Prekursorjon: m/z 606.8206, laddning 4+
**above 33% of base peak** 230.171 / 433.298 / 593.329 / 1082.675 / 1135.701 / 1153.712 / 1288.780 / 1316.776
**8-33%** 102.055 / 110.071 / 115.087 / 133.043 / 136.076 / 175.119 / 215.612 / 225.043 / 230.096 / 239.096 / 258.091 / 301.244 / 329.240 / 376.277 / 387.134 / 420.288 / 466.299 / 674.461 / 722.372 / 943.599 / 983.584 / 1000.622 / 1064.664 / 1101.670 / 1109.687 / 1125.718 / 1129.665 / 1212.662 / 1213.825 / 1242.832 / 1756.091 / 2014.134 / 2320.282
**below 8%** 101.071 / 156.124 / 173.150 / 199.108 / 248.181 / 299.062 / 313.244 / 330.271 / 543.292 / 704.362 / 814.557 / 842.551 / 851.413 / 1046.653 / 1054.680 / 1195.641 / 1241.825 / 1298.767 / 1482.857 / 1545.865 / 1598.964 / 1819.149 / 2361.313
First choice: (tmt)-VHTGK(tmt)TAYPC(cam)EEC(cam)GK(tmt)
Confidence in the match: very strong, 99%
Theoretical neutral mass: 2423.2546 Da | Error: -0.5 ppm | Cleavages seen: 10 of 14 | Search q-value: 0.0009 | Protein match: Zinc finger protein 417 (ZNF417, Q8TAU3) | Location: 289-303 | Measured neutral mass: 2423.253 Da
Assignments:
- E immonium, 102.055
- H immonium, 110.071
- C(cam) immonium, 133.043
- Y immonium, 136.076
- int(PC(cam)-28), 230.096
- cleaved tag, 230.171
- int(PC(cam)), 258.091
- a(1), 301.244
- b(1), 329.240
- y(1), 376.277
- int(PC(cam)E), 387.134
- y(2), 433.298
- b(2), 466.299
- y(3), 593.329
- y(4)-18, 704.362
- y(4), 722.372
- y(5), 851.413
- a(6), 1054.680
- b(6)-18, 1064.664
- b(6), 1082.675
- a(7), 1125.718
- b(7)-18, 1135.701
- b(7), 1153.712
- a(8), 1288.780
- b(8)-18, 1298.767
- b(8), 1316.776

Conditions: Species sampled: Homo sapiens. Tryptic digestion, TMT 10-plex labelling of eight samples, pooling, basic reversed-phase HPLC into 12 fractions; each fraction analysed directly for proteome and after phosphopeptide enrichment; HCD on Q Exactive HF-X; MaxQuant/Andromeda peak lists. Sample details: strain: iPSC line with NKX2-1 GFP and SFTPC tdTomato reporters; material: iPSC-derived alveolar epithelial type 2 cells; genotype: doxycycline-inducible KRAS G12D in AAVS1; extract: whole proteome; tmt mix: doxycycline vs vehicle. Proteolysis: trypsin. Which instrument? Q Exactive HF-X. Multiply charged fragments may be listed at their singly charged m/z, since the data were charge-deconvoluted.